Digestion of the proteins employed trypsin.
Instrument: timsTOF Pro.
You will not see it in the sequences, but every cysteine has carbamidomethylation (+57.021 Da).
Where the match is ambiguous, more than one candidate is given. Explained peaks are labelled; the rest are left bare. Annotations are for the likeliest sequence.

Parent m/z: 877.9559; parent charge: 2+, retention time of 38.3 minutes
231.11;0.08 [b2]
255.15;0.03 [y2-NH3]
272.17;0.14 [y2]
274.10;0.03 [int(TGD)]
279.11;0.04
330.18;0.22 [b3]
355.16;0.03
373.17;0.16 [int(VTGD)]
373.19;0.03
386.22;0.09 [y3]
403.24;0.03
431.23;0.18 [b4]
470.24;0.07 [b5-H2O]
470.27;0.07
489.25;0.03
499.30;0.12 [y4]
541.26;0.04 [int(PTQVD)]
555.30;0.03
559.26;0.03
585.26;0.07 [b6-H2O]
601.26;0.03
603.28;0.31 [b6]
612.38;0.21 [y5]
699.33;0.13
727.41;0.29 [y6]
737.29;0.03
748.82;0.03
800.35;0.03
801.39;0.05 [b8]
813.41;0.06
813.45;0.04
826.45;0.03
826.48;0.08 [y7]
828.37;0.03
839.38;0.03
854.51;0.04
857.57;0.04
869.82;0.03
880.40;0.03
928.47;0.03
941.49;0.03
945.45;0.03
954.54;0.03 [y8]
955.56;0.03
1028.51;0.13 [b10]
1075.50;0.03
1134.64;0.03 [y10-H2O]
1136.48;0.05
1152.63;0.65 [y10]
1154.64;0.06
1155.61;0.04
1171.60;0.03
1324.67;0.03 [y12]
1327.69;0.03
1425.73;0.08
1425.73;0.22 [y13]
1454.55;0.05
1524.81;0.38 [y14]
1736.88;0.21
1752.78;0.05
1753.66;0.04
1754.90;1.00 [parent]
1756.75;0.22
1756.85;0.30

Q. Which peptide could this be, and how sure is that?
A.
1) MVVTGDPTQVDLLNPR (prob. 99%)

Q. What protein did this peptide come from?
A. PhoH-like protein (phoH, A0A0H3C556), residues 249 to 264.

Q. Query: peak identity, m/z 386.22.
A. You are looking at y3 at m/z 386.22, which corresponds to the last 3 residues (NPR), charge 1+.

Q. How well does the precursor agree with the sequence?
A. Calculated m/z: 877.9589; error: -3.4 ppm.

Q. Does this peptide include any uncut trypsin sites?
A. There are none.